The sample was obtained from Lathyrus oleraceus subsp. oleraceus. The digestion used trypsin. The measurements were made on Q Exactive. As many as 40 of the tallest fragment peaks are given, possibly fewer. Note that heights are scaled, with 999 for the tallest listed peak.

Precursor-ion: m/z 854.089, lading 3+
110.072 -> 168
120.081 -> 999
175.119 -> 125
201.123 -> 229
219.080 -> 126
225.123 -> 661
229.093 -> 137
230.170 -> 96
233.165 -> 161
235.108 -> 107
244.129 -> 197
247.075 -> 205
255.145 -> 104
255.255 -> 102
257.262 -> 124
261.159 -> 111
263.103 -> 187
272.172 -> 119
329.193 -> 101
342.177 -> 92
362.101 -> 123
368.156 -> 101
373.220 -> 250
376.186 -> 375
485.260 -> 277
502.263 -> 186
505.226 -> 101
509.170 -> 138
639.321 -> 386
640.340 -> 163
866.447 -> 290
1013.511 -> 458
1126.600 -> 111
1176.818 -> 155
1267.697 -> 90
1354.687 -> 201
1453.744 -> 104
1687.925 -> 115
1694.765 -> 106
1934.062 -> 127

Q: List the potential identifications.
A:
* [+42.0106]-SLFDMDLSGVVNNLFNLHETPR: very high

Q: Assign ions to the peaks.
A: 110.072 [Imm-H], 120.081 [Imm-F], 175.119 [y1], 201.123 [int(LS)], 219.080 [int(DM-CO)], 225.123 [b2-H2O], 229.093 [int(NN)], 233.165 [int(LF-CO)], 235.108 [int(FD-CO)], 244.129 [int(SGV)], 247.075 [int(DM)], 255.145 [y2-NH3], 261.159 [int(LF)], 263.103 [int(FD)], 272.172 [y2], 342.177 [int(NNL)], 362.101 [int(DMD)], 368.156 [int(HET)], 373.220 [y3], 376.186 [int(LFD)], 502.263 [y4], 505.226 [b4], 509.170 [int(FDMD)], 639.321 [y5], 866.447 [y7], 1013.511 [y8], 1126.600 [y9], 1354.687 [y11], 1453.744 [y12]

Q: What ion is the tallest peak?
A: The peak at m/z 120.081 comes from Imm-F, that is, the immonium ion of phenylalanine.

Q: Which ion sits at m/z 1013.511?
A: Ion: y8. m/z: 1013.511. Corresponds to the last 8 residues (FNLHETPR), charge 1+.

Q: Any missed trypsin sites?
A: Missed sites: 0.